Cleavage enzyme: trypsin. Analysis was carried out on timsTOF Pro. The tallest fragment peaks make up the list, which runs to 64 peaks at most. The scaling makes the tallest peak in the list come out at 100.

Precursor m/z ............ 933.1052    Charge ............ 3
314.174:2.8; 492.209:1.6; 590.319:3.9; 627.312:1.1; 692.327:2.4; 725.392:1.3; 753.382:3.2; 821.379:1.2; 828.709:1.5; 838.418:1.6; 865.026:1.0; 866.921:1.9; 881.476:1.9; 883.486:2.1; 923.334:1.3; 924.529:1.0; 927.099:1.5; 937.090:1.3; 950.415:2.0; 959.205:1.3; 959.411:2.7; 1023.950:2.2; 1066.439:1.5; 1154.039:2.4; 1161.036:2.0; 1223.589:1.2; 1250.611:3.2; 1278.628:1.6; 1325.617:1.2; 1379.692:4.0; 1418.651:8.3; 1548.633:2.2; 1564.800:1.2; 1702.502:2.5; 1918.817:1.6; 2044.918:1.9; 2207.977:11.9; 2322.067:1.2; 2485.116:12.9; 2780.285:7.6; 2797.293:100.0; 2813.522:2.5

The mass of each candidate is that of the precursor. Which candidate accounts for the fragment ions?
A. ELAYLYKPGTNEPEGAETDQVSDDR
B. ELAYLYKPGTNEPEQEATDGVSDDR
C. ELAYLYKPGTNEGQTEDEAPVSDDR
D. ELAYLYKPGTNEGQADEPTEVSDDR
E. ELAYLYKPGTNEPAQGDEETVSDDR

Candidate E.

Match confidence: very high
Matched peaks:
2797.293 parent
2207.977 y20
1379.692 b12
590.319 b5
753.382 b6
314.174 b3
692.327 y6
1161.036 y21^2
950.415 y8
881.476 b7
866.921 b16^2
2044.918 y19
492.209 y4
838.418 b15^2
927.099 parent-H2O^3
828.709 y22^3
725.392 a6
821.379 y7
1325.617 y24-H2O^2